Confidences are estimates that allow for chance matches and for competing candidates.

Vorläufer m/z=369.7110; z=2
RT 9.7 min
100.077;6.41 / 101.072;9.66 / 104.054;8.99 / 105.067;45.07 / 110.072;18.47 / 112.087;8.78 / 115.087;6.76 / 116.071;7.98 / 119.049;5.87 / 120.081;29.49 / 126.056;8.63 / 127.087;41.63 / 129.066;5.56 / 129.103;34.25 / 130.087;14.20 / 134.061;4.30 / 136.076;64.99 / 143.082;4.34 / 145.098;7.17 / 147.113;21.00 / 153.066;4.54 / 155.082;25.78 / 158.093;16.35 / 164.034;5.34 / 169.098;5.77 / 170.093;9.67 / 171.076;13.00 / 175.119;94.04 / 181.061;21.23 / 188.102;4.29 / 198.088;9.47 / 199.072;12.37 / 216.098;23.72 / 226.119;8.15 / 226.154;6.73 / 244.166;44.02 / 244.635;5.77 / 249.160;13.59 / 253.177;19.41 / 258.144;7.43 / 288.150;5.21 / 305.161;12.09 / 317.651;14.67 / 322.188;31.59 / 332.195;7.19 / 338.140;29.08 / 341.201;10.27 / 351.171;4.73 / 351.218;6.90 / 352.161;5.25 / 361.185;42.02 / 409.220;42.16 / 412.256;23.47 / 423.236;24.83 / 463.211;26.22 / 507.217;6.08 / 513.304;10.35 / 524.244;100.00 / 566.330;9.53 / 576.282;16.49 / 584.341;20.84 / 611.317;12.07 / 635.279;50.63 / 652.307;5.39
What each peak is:
147.113	y1 +K
244.166	y2 +P
412.256	y4 +PA
513.304	y5 +T
584.341	y6 +A
341.201	y7++ +P
155.082	b2 +GP
226.119	b3 +A
129.103	y1-H2O
130.087	y1-NH3
226.154	y2-H2O
566.330	y6-H2O
332.195	y7-H2O++
127.087	a2
Hits:
* GPATPAPK, 0.99
PTMs: none | Elemental formula: C33H55N9O10 | Calculated mass: 737.4072 Da | Precursor mass error: +0.3 ppm | Share of listed intensity explained: 23% | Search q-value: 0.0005 | Protein: Nascent polypeptide-associated complex subunit alpha, muscle-specific form (NACA, E9PAV3) | Species: Homo sapiens | Neutral mass: 737.407 Da | Residues whose order the peaks leave open: P5-A6

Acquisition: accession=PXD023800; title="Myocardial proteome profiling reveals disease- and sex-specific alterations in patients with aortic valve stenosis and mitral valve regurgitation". Source organism: Homo sapiens. Digestion was done with trypsin. The technique used to fragment the peptides was HCD.